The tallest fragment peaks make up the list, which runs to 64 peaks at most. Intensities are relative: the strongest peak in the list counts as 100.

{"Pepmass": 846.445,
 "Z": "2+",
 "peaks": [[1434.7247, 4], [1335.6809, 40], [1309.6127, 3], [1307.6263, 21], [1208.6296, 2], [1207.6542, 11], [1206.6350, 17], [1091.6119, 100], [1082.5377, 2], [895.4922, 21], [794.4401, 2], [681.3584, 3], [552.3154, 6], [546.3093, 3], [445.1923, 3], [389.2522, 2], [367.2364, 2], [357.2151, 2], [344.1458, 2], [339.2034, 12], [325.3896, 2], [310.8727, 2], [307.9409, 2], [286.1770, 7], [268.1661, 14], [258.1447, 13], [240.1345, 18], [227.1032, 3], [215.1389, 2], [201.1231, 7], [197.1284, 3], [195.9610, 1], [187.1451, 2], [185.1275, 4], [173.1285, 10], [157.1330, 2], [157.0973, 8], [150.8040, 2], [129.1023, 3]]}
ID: [Carbamyl]-LTVEDPVTLEYITR - fair
Neutral mass: 1690.875 Da
Marked peaks: y3+ (389.25), y4+ (552.32), y5+ (681.36), y6+ (794.44), y7+ (895.49), y9+ (1091.61), y9++ (546.31), y10+ (1206.64), y11+ (1335.68), b1+ (157.10), b2+ (258.14), b3+ (357.22), b2-H2O+ (240.13), b3-H2O+ (339.20), a1+ (129.10), internal TV-CO (173.13), internal TL-CO (187.15), internal PV (197.13), internal TV (201.12), internal TL (215.14), internal VED (344.15), internal TVED (445.19)

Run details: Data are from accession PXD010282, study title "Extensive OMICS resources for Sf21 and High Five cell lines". Organisms in this study: Spodoptera frugiperda and Trichoplusia ni. Sample conditions: strain: High Five; material: cells; extract: tryptic peptides, high pH reversed-phase prefractionated; method: MaxQuant Andromeda peak list, HCD FTMS. For digestion, trypsin was used. Fragment peaks have been charge-reduced to 1+ wherever their charge could be determined.